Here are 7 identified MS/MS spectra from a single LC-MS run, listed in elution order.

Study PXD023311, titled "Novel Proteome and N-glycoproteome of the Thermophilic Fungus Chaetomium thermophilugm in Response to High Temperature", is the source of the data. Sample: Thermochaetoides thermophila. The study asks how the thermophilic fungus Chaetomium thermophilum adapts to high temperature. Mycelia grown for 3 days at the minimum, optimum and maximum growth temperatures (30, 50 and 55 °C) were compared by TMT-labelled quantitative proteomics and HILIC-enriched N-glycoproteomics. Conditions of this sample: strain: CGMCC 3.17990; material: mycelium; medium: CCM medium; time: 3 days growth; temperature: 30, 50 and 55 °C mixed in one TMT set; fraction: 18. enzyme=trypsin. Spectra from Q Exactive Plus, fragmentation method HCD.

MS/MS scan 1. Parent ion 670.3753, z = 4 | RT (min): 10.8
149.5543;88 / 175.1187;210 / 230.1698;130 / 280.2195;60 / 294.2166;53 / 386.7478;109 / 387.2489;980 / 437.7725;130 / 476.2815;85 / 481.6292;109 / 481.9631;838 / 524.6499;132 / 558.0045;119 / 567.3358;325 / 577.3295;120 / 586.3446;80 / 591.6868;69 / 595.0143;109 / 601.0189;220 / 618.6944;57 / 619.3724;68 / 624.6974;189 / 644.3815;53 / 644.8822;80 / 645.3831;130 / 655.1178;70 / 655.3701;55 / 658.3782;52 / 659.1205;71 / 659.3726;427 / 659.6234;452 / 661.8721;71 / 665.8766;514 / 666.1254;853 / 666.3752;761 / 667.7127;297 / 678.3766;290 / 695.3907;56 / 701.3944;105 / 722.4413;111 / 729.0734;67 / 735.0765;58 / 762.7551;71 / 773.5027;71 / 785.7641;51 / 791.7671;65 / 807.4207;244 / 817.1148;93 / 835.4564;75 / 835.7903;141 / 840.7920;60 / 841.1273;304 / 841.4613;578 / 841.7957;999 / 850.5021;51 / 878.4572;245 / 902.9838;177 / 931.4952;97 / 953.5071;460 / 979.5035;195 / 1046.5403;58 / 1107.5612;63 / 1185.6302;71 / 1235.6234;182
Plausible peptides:
1) [TMT6plex]-K[TMT6plex]ADTPK[TMT6plex]DQQTAETTTSLR (prob. 99%)
Modifications: a TMT 6/10/11-plex tag on the N-terminus, a TMT 6/10/11-plex tag on K1 and a TMT 6/10/11-plex tag on K6 | Calculated monoisotopic mass: 2677.4855 Da | Precursor mass error: -5.0 ppm | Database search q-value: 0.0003 | Precursor neutral mass: 2677.472 Da | Residues the ladder does not order: A2-D3, P5-D7, T15-L17
Fragment ions:
mz,ion
387.25,b3++
666.13,precursor-NH3++++
481.96,b7+++
666.38,precursor-NH3++++ iso1
665.88,precursor-H2O++++
953.51,y15++
567.34,b9+++
667.71,b12+++
678.38,y6
878.46,y8
807.42,y7
601.02,b10+++
175.12,y1
979.50,y9
624.70,b11+++
1235.62,y11
902.98,y14++
835.79,b17+++ iso1
524.65,b8+++
230.17,cleaved tag
437.77,b4++
577.33,y5
722.44,b7++
701.39,b13+++
476.28,y4
835.46,b17+++
1107.56,y10
1046.54,y17++
735.08,b14+++
294.22,b1++
850.50,b9++

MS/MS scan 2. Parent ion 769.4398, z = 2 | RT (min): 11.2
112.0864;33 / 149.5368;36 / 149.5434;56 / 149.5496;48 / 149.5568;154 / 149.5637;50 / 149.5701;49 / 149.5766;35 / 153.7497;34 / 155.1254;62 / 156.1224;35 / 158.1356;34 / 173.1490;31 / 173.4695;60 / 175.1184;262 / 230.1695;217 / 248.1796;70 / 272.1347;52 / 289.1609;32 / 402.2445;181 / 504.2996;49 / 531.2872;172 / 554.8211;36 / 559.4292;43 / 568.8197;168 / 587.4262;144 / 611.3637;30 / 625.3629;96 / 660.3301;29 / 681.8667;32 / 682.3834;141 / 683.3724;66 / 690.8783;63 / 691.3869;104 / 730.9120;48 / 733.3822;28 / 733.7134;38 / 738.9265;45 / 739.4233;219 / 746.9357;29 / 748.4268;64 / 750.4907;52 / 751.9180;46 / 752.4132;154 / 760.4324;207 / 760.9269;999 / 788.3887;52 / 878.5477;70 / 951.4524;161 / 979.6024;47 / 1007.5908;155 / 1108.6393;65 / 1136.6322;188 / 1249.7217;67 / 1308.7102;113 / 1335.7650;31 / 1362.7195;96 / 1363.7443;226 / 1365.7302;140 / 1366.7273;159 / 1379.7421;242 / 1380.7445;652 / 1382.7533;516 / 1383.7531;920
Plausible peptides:
1) [TMT6plex]-K[TMT6plex]YQEELNR (prob. 99%)
Modifications: a TMT 6/10/11-plex tag on the N-terminus and a TMT 6/10/11-plex tag on K1 | Calculated monoisotopic mass: 1536.8666 Da | Precursor mass error: -1.0 ppm | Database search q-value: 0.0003 | Precursor neutral mass: 1536.865 Da | Residues the ladder does not order: none
Fragment ions:
mz,ion
760.93,precursor-NH3++
175.12,y1
230.17,cleaved tag
760.43,precursor-H2O++
1136.63,b5
402.24,y3
531.29,y4
568.82,b5++
951.45,y7
1007.59,b4
587.43,b1
682.38,b7++
625.36,b6++
878.55,b3
1249.72,b6
1108.64,a5
272.13,y2-NH3
788.39,y6
750.49,b2
504.30,b4++
559.43,a1
112.09,imm(R-NH3)
289.16,y2
660.33,y5

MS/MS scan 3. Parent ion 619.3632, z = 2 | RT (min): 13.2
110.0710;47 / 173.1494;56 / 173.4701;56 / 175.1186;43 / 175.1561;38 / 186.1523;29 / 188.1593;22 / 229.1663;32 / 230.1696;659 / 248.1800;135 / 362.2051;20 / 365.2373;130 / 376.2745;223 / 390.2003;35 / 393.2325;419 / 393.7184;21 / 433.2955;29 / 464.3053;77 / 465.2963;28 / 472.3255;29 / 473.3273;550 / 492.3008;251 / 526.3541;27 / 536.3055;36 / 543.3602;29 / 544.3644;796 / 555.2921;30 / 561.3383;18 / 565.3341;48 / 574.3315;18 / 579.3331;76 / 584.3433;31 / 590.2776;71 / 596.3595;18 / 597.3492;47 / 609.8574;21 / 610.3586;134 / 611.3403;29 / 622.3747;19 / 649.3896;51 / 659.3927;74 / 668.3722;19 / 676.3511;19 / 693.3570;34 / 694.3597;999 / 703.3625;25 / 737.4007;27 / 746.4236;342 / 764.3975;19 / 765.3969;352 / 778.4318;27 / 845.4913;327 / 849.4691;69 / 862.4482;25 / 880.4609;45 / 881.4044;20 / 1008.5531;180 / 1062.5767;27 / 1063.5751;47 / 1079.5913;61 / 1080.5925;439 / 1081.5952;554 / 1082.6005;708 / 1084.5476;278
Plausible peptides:
1) [TMT6plex]-YVSDAPK[TMT6plex] (prob. 99%)
Modifications: a TMT 6/10/11-plex tag on the N-terminus and a TMT 6/10/11-plex tag on K7 | Calculated monoisotopic mass: 1236.7120 Da | Precursor mass error: -0.1 ppm | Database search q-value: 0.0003 | Precursor neutral mass: 1236.712 Da | Residues the ladder does not order: none
Fragment ions:
mz,ion
694.36,b4
544.36,y3
230.17,cleaved tag
473.33,y2
393.23,b1
765.40,b5
746.42,y5
845.49,y6
492.30,b2
376.27,y1
610.36,precursor-H2O++
365.24,a1
464.31,a2
579.33,b3
659.39,y4
737.40,a5
526.35,y3-H2O
862.45,b6
676.35,b4-H2O

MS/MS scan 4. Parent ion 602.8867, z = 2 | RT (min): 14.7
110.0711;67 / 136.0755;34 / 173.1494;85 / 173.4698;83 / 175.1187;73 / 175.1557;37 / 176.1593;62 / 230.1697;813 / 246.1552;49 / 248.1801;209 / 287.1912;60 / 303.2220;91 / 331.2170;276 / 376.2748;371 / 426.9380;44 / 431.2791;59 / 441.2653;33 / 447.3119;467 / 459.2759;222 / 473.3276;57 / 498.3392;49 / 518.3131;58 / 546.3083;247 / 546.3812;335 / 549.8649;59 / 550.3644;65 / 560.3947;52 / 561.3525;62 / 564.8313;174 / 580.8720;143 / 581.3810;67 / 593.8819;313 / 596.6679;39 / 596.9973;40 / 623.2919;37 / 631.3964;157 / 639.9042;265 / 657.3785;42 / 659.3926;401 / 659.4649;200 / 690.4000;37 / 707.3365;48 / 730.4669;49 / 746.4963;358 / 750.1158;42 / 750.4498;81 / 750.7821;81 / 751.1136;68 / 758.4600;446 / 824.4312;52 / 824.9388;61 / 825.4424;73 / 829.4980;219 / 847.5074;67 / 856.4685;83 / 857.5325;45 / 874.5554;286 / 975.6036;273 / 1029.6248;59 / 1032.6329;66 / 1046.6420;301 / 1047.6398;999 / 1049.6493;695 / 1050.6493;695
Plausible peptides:
1) [TMT6plex]-TQSLVAK[TMT6plex] (prob. 99%)
Modifications: a TMT 6/10/11-plex tag on the N-terminus and a TMT 6/10/11-plex tag on K7 | Calculated monoisotopic mass: 1203.7593 Da | Precursor mass error: -0.3 ppm | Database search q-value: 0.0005 | Precursor neutral mass: 1203.759 Da | Residues the ladder does not order: none
Fragment ions:
mz,ion
230.17,cleaved tag
447.31,y2
758.46,b5
659.39,b4
376.27,y1
746.50,y5
546.38,y3
593.88,precursor-H2O++
874.56,y6
331.22,b1
546.31,b3
459.28,b2
829.50,b6
659.46,y4
631.40,a4
303.22,a1
431.28,a2
518.31,a3
730.47,a5
857.53,y6-NH3
441.27,b2-H2O

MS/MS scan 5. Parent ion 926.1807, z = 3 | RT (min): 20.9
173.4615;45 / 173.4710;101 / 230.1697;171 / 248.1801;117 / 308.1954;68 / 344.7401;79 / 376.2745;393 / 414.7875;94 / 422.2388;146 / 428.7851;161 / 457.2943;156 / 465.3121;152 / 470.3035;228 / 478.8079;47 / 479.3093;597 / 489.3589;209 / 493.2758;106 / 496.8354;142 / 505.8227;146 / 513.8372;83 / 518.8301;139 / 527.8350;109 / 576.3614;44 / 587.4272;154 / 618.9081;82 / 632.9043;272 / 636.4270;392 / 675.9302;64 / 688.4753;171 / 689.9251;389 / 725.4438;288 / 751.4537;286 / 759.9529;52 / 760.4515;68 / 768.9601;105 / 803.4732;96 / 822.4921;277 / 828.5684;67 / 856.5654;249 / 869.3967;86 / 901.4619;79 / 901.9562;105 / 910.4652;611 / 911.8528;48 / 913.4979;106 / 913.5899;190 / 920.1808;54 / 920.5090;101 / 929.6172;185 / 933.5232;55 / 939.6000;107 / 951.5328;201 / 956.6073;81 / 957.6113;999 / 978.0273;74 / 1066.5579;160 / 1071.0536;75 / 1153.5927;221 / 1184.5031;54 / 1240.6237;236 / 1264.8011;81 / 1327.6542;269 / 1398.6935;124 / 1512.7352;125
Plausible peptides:
1) [TMT6plex]-K[TMT6plex]TPATPPINASSSDEADFIK[TMT6plex] (prob. 99%)
Modifications: a TMT 6/10/11-plex tag on the N-terminus, a TMT 6/10/11-plex tag on K1 and a TMT 6/10/11-plex tag on K20 | Calculated monoisotopic mass: 2775.5263 Da | Precursor mass error: -2.2 ppm | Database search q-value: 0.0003 | Precursor neutral mass: 2775.520 Da | Residues the ladder does not order: P3-A4
Fragment ions:
mz,ion
957.61,b5
910.47,y15++
479.31,b5++
376.27,y1
636.43,y3
689.93,b9++
725.44,b10++
751.45,y4
822.49,y5
632.90,b8++
1327.65,y10
856.57,b4
1240.62,y9
470.30,b5-H2O++
1153.59,y8
489.36,y2
951.53,y6
929.62,a5
688.48,b2
230.17,cleaved tag
428.79,b4++
1066.56,y7
587.43,b1
422.24,internal-PPIN
518.83,b6-H2O++
1512.74,y12
1398.69,y11
527.84,b6++
939.60,b5-H2O
493.28,internal-PPINA
913.50,b14++
768.96,b11++
901.96,y15-NH3++
920.51,precursor-NH3+++
803.47,b12-H2O++
1264.80,b8
901.46,y15-H2O++
344.74,b2++
1071.05,b17++
978.03,b15++
760.45,b11-NH3++
308.20,internal-PPI
828.57,a4
933.52,y6-H2O
920.18,precursor-H2O+++
759.95,b11-H2O++
576.36,b7++

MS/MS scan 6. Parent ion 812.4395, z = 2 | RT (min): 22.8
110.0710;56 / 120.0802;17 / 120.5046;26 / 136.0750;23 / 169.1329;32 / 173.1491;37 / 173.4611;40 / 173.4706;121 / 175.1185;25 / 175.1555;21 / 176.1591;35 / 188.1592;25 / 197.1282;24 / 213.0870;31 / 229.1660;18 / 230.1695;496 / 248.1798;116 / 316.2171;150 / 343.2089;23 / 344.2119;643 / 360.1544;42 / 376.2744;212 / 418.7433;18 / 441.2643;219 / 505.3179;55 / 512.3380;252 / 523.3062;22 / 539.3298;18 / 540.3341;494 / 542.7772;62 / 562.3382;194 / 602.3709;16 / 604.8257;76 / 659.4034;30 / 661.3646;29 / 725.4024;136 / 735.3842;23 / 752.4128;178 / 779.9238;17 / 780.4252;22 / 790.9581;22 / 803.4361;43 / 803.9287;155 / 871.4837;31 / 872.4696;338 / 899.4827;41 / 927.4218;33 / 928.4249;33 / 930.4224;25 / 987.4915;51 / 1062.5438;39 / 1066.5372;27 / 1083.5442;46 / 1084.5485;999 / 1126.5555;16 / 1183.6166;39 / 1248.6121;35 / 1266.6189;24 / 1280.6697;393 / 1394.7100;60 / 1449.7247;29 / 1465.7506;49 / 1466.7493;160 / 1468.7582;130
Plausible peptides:
1) [TMT6plex]-NPVPDFYGEK[TMT6plex] (prob. 99%)
Modifications: a TMT 6/10/11-plex tag on the N-terminus and a TMT 6/10/11-plex tag on K10 | Calculated monoisotopic mass: 1622.8710 Da | Precursor mass error: -4.0 ppm | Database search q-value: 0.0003 | Precursor neutral mass: 1622.864 Da | Residues the ladder does not order: none
Fragment ions:
mz,ion
1084.55,y7
344.21,b1
230.17,cleaved tag
540.33,b3
1280.67,y9
872.47,y5
512.34,a3
441.26,b2
376.27,y1
562.34,y3
752.41,b5
803.93,precursor-NH3++
316.22,a1
725.40,y4
542.78,y7++
505.32,y2
987.49,y6
803.44,precursor-H2O++
360.15,internal-PDF
899.48,b6
1183.62,y8
1062.54,b7
1248.61,b9
169.13,internal-PV-CO
871.48,a6
213.09,internal-PD
1066.54,y7-H2O
197.13,internal-PV
136.08,imm(Y)
735.38,b5-NH3
523.31,b3-NH3
120.08,imm(F)

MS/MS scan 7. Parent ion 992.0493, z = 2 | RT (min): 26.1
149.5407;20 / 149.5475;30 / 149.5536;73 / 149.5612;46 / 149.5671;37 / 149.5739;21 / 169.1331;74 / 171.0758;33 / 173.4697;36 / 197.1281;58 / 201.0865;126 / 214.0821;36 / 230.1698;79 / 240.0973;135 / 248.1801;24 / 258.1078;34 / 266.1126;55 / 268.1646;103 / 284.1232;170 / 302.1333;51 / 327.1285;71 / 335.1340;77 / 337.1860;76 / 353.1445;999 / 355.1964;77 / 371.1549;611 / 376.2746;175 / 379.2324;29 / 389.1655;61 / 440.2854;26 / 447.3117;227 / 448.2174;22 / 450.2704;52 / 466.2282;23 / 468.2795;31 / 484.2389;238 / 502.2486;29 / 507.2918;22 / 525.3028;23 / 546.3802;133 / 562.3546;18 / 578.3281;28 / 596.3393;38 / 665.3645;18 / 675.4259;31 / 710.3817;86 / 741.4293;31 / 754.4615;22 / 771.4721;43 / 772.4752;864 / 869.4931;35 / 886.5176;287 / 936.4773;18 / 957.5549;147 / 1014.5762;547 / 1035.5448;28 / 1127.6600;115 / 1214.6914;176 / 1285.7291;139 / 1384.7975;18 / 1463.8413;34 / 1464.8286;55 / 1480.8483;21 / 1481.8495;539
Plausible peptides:
1) [Acetyl]-ASTSIPVASLGANPEVAK[TMT6plex] (prob. 99%)
Modifications: acetylation on the N-terminus and a TMT 6/10/11-plex tag on K18 | Calculated monoisotopic mass: 1982.0887 Da | Precursor mass error: -2.4 ppm | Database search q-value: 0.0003 | Precursor neutral mass: 1982.084 Da | Residues the ladder does not order: A1-S2
Fragment ions:
mz,ion
772.48,y5
371.15,b4-H2O
1014.58,y8
1481.85,y13
886.52,y6
484.24,b5-H2O
447.31,y2
1214.69,y10
376.27,y1
284.12,b3-H2O
957.55,y7
1285.73,y11
546.38,y3
201.09,b2
1127.66,y9
268.16,internal-PVA
230.17,cleaved tag
355.20,internal-PVAS
169.13,internal-PV-CO
389.17,b4
197.13,internal-PV
1464.83,y13-NH3
302.13,b3
869.49,y6-NH3
1463.84,y13-H2O
741.43,y13++
675.43,y4
468.28,internal-PVASL
502.25,b5
525.30,internal-PVASLG
754.46,y5-H2O
1384.80,y12